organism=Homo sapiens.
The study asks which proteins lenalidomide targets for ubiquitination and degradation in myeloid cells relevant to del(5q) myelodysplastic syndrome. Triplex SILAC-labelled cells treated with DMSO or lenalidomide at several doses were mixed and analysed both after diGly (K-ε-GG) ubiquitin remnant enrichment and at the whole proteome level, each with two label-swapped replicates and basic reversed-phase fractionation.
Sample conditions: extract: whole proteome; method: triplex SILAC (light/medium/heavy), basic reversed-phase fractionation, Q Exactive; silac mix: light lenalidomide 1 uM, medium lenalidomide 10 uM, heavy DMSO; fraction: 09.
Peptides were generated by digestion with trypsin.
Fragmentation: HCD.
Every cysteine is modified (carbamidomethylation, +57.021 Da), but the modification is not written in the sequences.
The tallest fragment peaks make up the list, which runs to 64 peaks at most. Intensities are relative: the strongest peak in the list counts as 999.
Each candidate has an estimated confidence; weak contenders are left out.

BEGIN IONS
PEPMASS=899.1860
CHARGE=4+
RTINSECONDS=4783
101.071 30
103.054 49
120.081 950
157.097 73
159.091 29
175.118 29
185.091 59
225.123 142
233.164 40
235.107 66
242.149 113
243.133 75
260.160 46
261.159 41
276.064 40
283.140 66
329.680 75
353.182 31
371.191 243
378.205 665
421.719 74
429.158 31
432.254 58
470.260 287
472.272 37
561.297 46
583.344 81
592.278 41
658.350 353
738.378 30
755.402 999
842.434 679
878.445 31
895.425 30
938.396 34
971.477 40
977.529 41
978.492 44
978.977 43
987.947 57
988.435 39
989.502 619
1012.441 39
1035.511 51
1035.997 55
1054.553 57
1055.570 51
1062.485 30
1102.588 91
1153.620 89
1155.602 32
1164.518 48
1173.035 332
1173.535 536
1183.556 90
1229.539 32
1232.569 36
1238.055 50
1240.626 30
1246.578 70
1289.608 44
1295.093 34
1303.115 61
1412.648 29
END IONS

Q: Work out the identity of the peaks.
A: 175.118 [y1 +R], 432.254 [y4 +VTG], 561.297 [y5 +E], 658.350 [y6 +P], 329.680 [y6^2], 755.402 [y7 +P], 378.205 [y7^2], 842.434 [y8 +S], 421.719 [y8^2], 989.502 [y9 +F], 1102.588 [y10 +L], 243.133 [b2 +(ac)-SL], 371.191 [b3 +Q], 470.260 [b4 +V], 583.344 [b5 +L], 1054.553 [b9], 1153.620 [b10 +V], 978.492 [b17^2], 1035.511 [b18^2 +N], 1173.035 [b20^2 +CD], 1246.578 [b21^2 +F], 1303.115 [b22^2 +L], 738.378 [y7-17], 225.123 [b2-18], 353.182 [b3-18], 1164.518 [b20-17^2], 1238.055 [b21-17^2], 157.097 [internal SP-28], 185.091 [internal SP], 233.164 [internal FL-28], 235.107 [internal FS], 242.149 [internal LQ], 261.159 [internal FL], 276.064 [internal CD], 101.071 [imm(Q)], 120.081 [imm(F)], 1173.535 [b20^2 iso1]

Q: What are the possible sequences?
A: {"(ac)-SLQVLNDKNVSNEKNTENCDFLFSPPEVTGR": "99%"}